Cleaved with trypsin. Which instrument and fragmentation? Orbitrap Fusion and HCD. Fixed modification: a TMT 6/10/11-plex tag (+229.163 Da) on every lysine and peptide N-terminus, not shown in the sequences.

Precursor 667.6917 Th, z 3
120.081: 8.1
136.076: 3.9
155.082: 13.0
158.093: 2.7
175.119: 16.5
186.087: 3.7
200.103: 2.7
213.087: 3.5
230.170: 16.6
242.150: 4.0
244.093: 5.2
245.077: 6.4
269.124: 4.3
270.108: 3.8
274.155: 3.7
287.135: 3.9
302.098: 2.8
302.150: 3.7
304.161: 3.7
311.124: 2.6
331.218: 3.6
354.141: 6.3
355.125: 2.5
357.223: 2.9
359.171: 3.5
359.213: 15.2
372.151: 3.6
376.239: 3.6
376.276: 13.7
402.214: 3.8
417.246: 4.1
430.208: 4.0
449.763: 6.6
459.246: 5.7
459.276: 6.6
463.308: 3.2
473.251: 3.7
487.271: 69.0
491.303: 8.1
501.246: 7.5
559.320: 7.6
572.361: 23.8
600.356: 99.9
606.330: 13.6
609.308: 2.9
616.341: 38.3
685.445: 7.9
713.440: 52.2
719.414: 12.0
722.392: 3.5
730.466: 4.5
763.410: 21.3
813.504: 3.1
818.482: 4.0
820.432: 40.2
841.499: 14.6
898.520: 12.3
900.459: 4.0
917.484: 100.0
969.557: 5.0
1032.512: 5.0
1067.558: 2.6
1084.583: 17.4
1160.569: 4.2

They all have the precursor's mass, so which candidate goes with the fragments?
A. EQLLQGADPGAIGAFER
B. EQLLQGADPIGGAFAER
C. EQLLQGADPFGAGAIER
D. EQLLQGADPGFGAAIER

The peptide is EQLLQGADPGFGAAIER (D).

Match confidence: secure
Annotated peaks: 175.119: y1; 304.161: y2; 417.246: y3; 559.320: y5; 616.341: y6; 763.410: y7; 820.432: y8; 917.484: y9; 459.246: y9++; 1032.512: y10; 1160.569: y12; 359.213: b1; 487.271: b2; 600.356: b3; 713.440: b4; 841.499: b5; 898.520: b6; 969.557: b7; 1084.583: b8; 158.093: y1-NH3; 287.135: y2-NH3; 900.459: y9-NH3; 1067.558: b8-NH3; 331.218: a1; 459.276: a2; 572.361: a3; 685.445: a4; 813.504: a5; 155.082: int. PG; 186.087: int. QG; 200.103: int. GAA; 213.087: int. DP; 242.150: int. QL; 244.093: int. GAD; 270.108: int. DPG; 302.150: int. PGF; 359.171: int. PGFG; 372.151: int. QGAD; 430.208: int. PGFGA; 501.246: int. PGFGAA; 120.081: imm F; 230.170: cleaved tag